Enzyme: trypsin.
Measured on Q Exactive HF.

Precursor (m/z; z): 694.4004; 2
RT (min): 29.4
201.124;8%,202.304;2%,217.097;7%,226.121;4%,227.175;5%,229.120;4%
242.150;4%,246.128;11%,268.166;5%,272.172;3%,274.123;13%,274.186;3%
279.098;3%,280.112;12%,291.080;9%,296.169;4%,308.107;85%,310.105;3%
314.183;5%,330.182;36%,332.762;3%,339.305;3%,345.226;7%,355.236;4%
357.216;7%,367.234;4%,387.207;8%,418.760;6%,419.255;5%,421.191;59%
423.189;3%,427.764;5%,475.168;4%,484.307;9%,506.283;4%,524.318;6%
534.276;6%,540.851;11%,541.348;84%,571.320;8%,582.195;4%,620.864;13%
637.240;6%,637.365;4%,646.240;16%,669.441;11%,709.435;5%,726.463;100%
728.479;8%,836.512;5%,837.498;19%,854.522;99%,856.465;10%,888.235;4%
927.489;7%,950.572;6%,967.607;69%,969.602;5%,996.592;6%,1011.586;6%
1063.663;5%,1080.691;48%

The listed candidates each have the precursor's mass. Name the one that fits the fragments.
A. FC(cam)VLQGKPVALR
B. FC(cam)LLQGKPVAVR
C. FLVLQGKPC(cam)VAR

The answer is B.

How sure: 99%
Matched peaks:
274.19,y2+ +VR
345.23,y3+ +A
541.35,y5+ +PV
669.44,y6+ +K
726.46,y7+ +G
854.52,y8+ +Q
427.76,y8++
967.61,y9+ +L
484.31,y9++
1080.69,y10+ +L
540.85,y10++
620.86,y11++ +C(cam)
308.11,b2+ +FC(cam)
421.19,b3+ +L
534.28,b4+ +L
524.32,y5-NH3+
709.44,y7-NH3+
837.50,y8-NH3+
419.26,y8-NH3++
950.57,y9-NH3+
1063.66,y10-NH3+
280.11,a2+
506.28,a4+
227.18,int LL
242.15,int LQ
246.13,int C(cam)L-CO
268.17,int PVA
274.12,int C(cam)L
314.18,int QGK
355.24,int LLQ
367.23,int PVAV
387.21,int C(cam)LL